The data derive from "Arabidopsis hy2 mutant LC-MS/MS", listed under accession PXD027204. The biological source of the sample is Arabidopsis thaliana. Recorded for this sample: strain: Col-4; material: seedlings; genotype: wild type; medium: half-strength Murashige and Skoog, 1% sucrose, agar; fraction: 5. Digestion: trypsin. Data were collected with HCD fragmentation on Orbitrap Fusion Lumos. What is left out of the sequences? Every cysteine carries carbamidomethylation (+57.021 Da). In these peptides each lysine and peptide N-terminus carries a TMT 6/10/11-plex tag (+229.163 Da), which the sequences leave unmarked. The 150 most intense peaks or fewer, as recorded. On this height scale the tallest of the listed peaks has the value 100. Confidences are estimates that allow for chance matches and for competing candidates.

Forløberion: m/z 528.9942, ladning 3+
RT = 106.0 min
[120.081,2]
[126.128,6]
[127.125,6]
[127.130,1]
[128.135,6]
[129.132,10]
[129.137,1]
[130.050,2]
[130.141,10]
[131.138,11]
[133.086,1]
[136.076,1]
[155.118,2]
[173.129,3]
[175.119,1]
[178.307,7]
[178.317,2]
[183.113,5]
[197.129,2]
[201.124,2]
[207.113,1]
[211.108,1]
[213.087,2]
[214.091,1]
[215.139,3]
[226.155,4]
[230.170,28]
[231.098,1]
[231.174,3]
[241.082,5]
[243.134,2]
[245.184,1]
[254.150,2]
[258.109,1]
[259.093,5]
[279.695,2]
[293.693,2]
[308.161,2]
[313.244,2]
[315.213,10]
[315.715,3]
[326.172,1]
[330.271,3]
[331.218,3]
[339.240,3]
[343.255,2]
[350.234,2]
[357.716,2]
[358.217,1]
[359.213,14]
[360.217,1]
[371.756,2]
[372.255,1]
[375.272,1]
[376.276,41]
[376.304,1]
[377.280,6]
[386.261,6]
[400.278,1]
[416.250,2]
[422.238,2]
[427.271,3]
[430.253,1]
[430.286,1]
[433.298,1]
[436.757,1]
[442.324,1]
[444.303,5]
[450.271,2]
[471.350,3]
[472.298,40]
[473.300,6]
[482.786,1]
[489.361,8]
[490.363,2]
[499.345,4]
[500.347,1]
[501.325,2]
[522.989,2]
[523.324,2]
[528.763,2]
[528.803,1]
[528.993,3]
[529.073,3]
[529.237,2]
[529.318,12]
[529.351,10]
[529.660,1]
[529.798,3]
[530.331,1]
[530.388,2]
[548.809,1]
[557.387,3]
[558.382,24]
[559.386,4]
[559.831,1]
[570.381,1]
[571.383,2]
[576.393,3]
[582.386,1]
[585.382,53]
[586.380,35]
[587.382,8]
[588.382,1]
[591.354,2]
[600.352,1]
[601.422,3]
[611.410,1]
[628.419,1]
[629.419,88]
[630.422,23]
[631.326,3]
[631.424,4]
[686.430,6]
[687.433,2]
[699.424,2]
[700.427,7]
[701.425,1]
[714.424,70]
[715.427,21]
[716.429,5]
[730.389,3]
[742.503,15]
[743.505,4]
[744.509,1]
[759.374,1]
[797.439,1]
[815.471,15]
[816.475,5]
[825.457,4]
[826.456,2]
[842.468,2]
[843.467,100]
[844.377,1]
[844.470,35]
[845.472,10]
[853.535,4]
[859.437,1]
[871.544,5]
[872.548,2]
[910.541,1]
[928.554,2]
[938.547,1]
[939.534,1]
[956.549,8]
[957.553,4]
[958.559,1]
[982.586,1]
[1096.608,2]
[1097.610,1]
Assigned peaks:
- b5+, 843.47
- y4+, 629.42
- b4+, 714.42
- b3+, 585.38
- y1+, 376.28
- b2+, 472.30
- b5+ iso1, 844.47
- b3+ iso1, 586.38
- intact tag, 230.17
- y3+, 558.38
- y4+ iso1, 630.42
- b4+ iso1, 715.43
- y5+, 742.50
- a5+, 815.47
- b1+, 359.21
- reporter, 131.14
- y4++, 315.21
- reporter, 130.14
- reporter, 129.13
- b5+ iso2, 845.47
- y2+, 489.36
- b6+, 956.55
- b3+ iso2, 587.38
- b2+ iso1, 473.30
- reporter, 126.13
- reporter, 128.14
- y1+ iso1, 377.28
- reporter, 127.13
- a4+, 686.43
- y6+, 871.54
- int(S[-18.0106]L), 183.11
- int(EE-H2O), 241.08
- a5+ iso1, 816.48
- a2+, 444.30
- b4+ iso2, 716.43
- int(EE), 259.09
- b5-H2O+, 825.46
- y5+ iso1, 743.51
- b6+ iso1, 957.55
- y4+ iso2, 631.42
- y3+ iso1, 559.39
- y6-H2O+, 853.54
- int(LE-CO), 215.14
- y4++ iso1, 315.72
- a3+, 557.39
- precursor+++, 528.99
- a1+, 331.22
- y2-H2O+, 471.35
- y6-H2O++, 427.27
- intact tag iso1, 231.17
- precursor-H2O+++, 522.99
- int(LE), 243.13
- int(LAS[-18.0106]), 254.15
- y6+ iso1, 872.55
- a4+ iso1, 687.43
- y2+ iso1, 490.36
- int(S[-18.0106]L-CO), 155.12
- b8+, 1096.61
- y3++, 279.70
- a6+, 928.55
- precursor-H2O+++ iso1, 523.32
- y5++, 371.76
- b5-H2O+ iso1, 826.46
- b6-H2O+, 938.55
- b6+ iso2, 958.56
- b8+ iso1, 1097.61
- y4-H2O+, 611.41
- y5+ iso2, 744.51
- b3+ iso3, 588.38
- y2++, 245.18
- reporter, 129.14
- y5++ iso1, 372.26
- y7-H2O+, 982.59
- b1+ iso1, 360.22
- int(EE-CO), 231.10
- reporter, 127.13
What it could be:
1. ELLEELAS[-18.0106]LK [0.90]
Molecular formula: C67[13C]8H127N13[15N]2O21
Share of listed intensity explained: 84%
Cleavages seen: 9 of 9
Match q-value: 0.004
Observed mass: 1583.961 Da
Order not shown by the fragments: none